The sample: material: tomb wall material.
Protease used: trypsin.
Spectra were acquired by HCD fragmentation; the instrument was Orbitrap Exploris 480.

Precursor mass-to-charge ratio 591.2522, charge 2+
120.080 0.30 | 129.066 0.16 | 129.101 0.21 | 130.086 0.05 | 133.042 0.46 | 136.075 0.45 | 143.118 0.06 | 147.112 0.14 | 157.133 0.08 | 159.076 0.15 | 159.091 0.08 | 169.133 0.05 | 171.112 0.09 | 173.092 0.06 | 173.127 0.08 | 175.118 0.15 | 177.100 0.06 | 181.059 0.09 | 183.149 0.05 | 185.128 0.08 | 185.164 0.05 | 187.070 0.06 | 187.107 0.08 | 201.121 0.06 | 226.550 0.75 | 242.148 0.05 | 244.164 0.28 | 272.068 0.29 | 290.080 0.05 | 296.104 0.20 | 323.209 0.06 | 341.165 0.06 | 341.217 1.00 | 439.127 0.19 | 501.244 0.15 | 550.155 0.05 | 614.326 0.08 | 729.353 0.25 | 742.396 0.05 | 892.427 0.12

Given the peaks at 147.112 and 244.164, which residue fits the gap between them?
Gap 97.052: proline (P), residue mass 97.053.

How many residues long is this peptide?
Its length is 9 residues.

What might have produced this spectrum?
(+42.01)-SC(+57.02)YDLC(+57.02)PPK (near certain, 99%)

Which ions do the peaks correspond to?
y1-18 (129.10) | y1-17 (130.09) | imm. C(cam) (133.04) | imm. Y (136.08) | y1 (147.11) | y2 (244.16) | b2-18 (272.07) | b2 (290.08) | y3-18 (323.21) | y3 (341.22) | C(+57.02)YD internal (439.13) | y4 (501.24) | b4-18 (550.16) | y5 (614.33) | y6 (729.35) | y7 (892.43)

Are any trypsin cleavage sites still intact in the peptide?
No missed cleavages.

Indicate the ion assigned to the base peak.
The peak at m/z 341.217 is the ion y3, which here means the last 3 residues (PPK), charge 1+.